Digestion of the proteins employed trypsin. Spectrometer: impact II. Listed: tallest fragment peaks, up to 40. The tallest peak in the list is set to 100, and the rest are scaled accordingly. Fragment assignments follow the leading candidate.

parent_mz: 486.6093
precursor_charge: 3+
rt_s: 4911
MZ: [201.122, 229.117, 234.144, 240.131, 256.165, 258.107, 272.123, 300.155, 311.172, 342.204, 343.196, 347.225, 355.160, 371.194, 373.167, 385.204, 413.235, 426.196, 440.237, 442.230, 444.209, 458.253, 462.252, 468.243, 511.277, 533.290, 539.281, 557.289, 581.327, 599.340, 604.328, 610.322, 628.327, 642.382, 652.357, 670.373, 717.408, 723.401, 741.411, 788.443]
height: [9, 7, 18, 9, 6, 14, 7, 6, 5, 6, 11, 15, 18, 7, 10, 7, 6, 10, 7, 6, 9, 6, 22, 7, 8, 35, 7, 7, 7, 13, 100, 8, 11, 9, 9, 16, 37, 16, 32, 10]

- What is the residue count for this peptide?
  Residues: 14.

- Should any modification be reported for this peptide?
  None.

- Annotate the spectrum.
  234.144 y2 | 347.225 y3 | 462.252 y4 | 533.290 y5 | 604.328 y6 | 717.408 y7 | 788.443 y8 | 373.167 b3 | 599.340 b5 | 670.373 b6 | 741.411 b7 | 240.131 b2-H2O | 355.160 b3-H2O | 468.243 b4-H2O | 581.327 b5-H2O | 652.357 b6-H2O | 723.401 b7-H2O | 642.382 a6 | 201.122 LS internal | 229.117 DI internal | 256.165 LAA internal | 258.107 AAD internal | 300.155 ADL internal | 413.235 DILA internal

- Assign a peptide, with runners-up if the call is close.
  EKDILAAIAADLSK
Assignment confidence: confident, 99%

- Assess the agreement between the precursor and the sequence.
  The calculated m/z equals 486.6118; accordingly, the error equals -5.2 ppm.

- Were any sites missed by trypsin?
  The sequence shows 1: after K2.

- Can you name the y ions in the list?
  y2, y3, y4, y5, y6, y7 and y8.

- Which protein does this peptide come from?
  Aldehyde dehydrogenase family 3 member A2 (Aldh3a2, P30839), residues 38 to 51 (other genes whose proteins hold it: 1).